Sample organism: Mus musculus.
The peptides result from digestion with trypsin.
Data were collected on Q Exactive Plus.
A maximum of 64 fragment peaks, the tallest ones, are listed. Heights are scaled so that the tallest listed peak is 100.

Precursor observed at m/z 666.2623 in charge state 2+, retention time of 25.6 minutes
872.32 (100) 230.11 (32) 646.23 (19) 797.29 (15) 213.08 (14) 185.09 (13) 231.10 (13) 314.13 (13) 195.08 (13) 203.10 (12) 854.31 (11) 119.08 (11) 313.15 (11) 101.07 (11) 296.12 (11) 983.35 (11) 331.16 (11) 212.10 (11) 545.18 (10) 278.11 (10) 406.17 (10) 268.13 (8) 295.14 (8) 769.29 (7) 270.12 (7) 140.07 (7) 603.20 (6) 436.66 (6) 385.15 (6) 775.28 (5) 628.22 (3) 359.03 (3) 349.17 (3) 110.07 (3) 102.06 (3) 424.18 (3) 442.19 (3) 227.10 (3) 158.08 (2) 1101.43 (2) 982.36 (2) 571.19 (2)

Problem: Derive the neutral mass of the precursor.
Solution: With 1.00728 as the proton mass, (m/z − 1.00728) × 2 = 1330.510 Da.

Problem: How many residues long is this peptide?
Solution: Peptide length = 12 residues.

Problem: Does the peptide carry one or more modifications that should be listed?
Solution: Yes, this peptide has carbamidomethylation on C8.

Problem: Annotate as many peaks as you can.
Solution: {"270.12": "y3 +GHG", "385.15": "y4 +D", "545.18": "y5 +C(cam)", "646.23": "y6 +T", "775.28": "y7 +E", "872.32": "y8 +P", "436.66": "y8++", "1101.43": "y10 +TQ", "231.10": "b2 +ET", "628.22": "y6-H2O", "854.31": "y8-H2O", "982.36": "y9-H2O", "983.35": "y9-NH3", "213.08": "b2-H2O", "314.13": "b3-H2O", "442.19": "b4-H2O", "102.06": "a1", "203.10": "a2", "212.10": "int TQ-H2O", "227.10": "int PE", "230.11": "int TQ", "313.15": "int TTQ-H2O", "331.16": "int TTQ", "101.07": "imm Q", "110.07": "imm H"}

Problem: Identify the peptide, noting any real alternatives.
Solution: ETTQPETC(cam)DGHG
Conf.: confident, 99%
Also possible: nothing close

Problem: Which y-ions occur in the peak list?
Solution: y3, y4, y5, y6, y7, y8 and y10.